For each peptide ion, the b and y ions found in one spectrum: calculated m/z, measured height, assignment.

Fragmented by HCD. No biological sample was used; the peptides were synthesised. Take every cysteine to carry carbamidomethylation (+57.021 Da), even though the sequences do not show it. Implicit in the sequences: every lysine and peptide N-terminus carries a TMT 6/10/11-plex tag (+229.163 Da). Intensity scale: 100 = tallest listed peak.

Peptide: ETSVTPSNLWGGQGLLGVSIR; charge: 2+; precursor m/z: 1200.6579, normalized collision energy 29
175.12 [32] <y1>
288.20 [4] <y2>
359.21 [41] <b1>
375.24 [11] <y3>
460.26 [20] <b2>
531.32 [11] <y5>
547.29 [28] <b3>
644.41 [8] <y6>
646.36 [58] <b4>
747.41 [100] <b5>
814.51 [6] <y8>
931.49 [6] <b7>
999.59 [7] <y10>
1045.54 [18] <b8>
1056.62 [27] <y11>
1158.62 [27] <b9>
1242.70 [25] <y12>
1344.70 [14] <b10>
1355.78 [11] <y13>
1401.72 [8] <b11>
1469.82 [7] <y14>
1653.91 [72] <y16>
1754.95 [28] <y17>
1756.91 [11] <b15>
1854.02 [4] <y18>
1869.99 [6] <b16>
1941.06 [6] <y19>

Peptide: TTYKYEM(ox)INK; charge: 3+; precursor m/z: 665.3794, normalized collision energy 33
331.22 [34] <b1>
375.72 [1] <y4++>
376.28 [30] <y1>
432.27 [14] <b2>
476.80 [38] <b4++>
490.32 [45] <y2>
558.33 [36] <b5++>
595.33 [6] <b3>
603.40 [23] <y3>
622.85 [100] <b6++>
696.37 [15] <b7++>
700.40 [5] <y7++>
750.44 [13] <y4>
752.91 [7] <b8++>
781.94 [5] <y8++>
809.93 [6] <b9++>
832.46 [9] <y9++>
879.48 [7] <y5>
1042.54 [3] <y6>

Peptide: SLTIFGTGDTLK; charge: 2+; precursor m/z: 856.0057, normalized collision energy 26
317.20 [26] <b1>
376.28 [51] <y1>
430.29 [40] <b2>
489.36 [12] <y2>
531.33 [52] <b3>
534.30 [1] <y8++>
590.41 [100] <y3>
644.42 [76] <b4>
705.43 [8] <y4>
762.46 [24] <y5>
791.49 [52] <b5>
848.51 [18] <b6>
863.50 [15] <y6>
920.53 [56] <y7>
949.56 [15] <b7>
1006.58 [4] <b8>
1067.59 [58] <y8>
1121.60 [46] <b9>
1180.68 [18] <y9>
1222.65 [6] <b10>
1281.73 [19] <y10>
1335.74 [12] <b11>
1394.81 [7] <y11>

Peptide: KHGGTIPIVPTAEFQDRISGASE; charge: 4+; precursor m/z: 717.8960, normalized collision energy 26
148.06 [12] <y1>
235.09 [30] <y2>
351.56 [1] <b6+++>
363.15 [4] <y4>
383.91 [4] <b7+++>
421.60 [2] <b8+++>
450.18 [7] <y5>
454.63 [4] <b9+++>
526.83 [19] <b6++>
555.26 [1] <y10++>
563.27 [2] <y6>
575.36 [3] <b7++>
631.90 [45] <b8++>
681.44 [100] <b9++>
717.41 [86] <b16+++>
719.37 [2] <y7>
754.35 [18] <y14++>
769.44 [8] <b17+++>
780.49 [2] <b11++>
807.13 [20] <b18+++>
816.01 [2] <b12++>
834.40 [5] <y8>
836.14 [21] <b19+++>
855.15 [12] <b20+++>
878.83 [45] <b21+++>
880.53 [6] <b13++>
907.84 [12] <b22+++>
962.45 [5] <y9>
1052.66 [2] <b6>
1109.52 [6] <y10>
1238.56 [3] <y11>
1309.60 [2] <y12>
1507.70 [2] <y14>

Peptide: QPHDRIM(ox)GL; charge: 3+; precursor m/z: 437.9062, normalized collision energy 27
132.10 [39] <y1>
189.12 [38] <y2>
296.67 [43] <b3++>
336.16 [9] <y3>
354.19 [31] <b4++>
358.23 [100] <b1>
449.24 [4] <y4>
455.28 [13] <b2>
477.74 [13] <y8++>
488.78 [26] <b6++>
562.30 [44] <b7++>
590.81 [44] <b8++>
605.34 [14] <y5>
720.37 [62] <y6>
857.43 [9] <y7>

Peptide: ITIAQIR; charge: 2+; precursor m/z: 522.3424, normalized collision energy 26
175.12 [73] <y1>
288.20 [5] <y2>
343.25 [62] <b1>
444.30 [18] <b2>
487.30 [10] <y4>
557.39 [25] <b3>
600.38 [13] <y5>
628.42 [39] <b4>
701.43 [86] <y6>
756.48 [100] <b5>
869.57 [50] <b6>

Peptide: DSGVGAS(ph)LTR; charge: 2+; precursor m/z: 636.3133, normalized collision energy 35
175.12 [100] <y1>
276.17 [11] <y2>
345.20 [35] <b1>
389.25 [16] <y3>
432.23 [9] <b2>
489.25 [17] <b3>
588.32 [39] <b4>
645.34 [20] <b5>
716.38 [15] <b6>

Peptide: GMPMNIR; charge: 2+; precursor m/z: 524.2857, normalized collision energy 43
175.12 [100] <y1>
287.19 [45] <b1>
288.20 [21] <y2>
381.19 [1] <y6++>
402.25 [5] <y3>
418.23 [75] <b2>
533.29 [2] <y4>
630.34 [8] <y5>
646.33 [6] <b4>
760.37 [4] <b5>
761.38 [11] <y6>

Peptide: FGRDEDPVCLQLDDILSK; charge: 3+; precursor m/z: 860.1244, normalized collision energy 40
295.68 [2] <b3++>
353.20 [11] <b4++>
376.28 [28] <y1>
417.72 [14] <b5++>
434.26 [2] <b2>
463.31 [38] <y2>
475.23 [100] <b6++>
523.76 [9] <b7++>
573.29 [7] <b8++>
576.39 [30] <y3>
590.36 [3] <b3>
653.31 [16] <b9++>
689.48 [14] <y4>
705.39 [5] <b4>
709.85 [5] <b10++>
717.40 [1] <y10++>
773.88 [8] <b11++>
804.50 [12] <y5>
834.43 [4] <b5>
887.94 [3] <b13++>
919.53 [13] <y6>
945.45 [6] <b14++>
949.46 [37] <b6>
1032.61 [9] <y7>
1145.58 [4] <b8>
1160.67 [2] <y8>
1273.76 [1] <y9>
1305.61 [1] <b9>
1418.69 [2] <b10>
1546.75 [1] <b11>

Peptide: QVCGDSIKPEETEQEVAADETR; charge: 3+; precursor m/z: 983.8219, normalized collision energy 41
175.12 [41] <y1>
276.17 [68] <y2>
358.23 [100] <b1>
405.21 [63] <y3>
457.30 [31] <b2>
520.24 [8] <y4>
591.27 [8] <y5>
617.33 [12] <b3>
662.31 [14] <y6>
673.88 [32] <b8++>
761.38 [18] <y7>
786.93 [5] <b10++>
789.38 [53] <b5>
851.45 [6] <b11++>
876.41 [31] <b6>
890.42 [11] <y8>
901.97 [3] <b12++>
966.49 [7] <b13++>
980.99 [3] <y15++>
989.49 [17] <b7>
1018.48 [10] <y9>
1030.52 [4] <b14++>
1081.04 [4] <y17++>
1095.04 [3] <b15++>
1144.58 [1] <b16++>
1147.52 [5] <y10>
1248.57 [9] <y11>
1346.75 [2] <b8>
1377.61 [6] <y12>
1506.66 [2] <y13>
1603.71 [15] <y14>

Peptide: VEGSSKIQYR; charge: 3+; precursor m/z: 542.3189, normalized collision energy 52
175.12 [100] <y1>
329.24 [54] <b1>
338.18 [23] <y2>
458.28 [40] <b2>
466.24 [15] <y3>
515.30 [28] <b3>
523.82 [36] <b6++>
579.32 [12] <y4>
580.36 [3] <b7++>
584.34 [11] <y8++>
602.33 [24] <b4>
689.37 [17] <b5>
1167.67 [3] <y8>
1296.71 [3] <y9>

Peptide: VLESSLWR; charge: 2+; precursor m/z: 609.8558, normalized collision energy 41
175.12 [100] <y1>
329.24 [56] <b1>
361.20 [16] <y2>
389.20 [3] <y6++>
442.32 [30] <b2>
561.31 [8] <y4>
571.37 [44] <b3>
648.35 [45] <y5>
658.40 [47] <b4>
745.43 [82] <b5>
777.39 [14] <y6>
858.51 [21] <b6>
890.47 [39] <y7>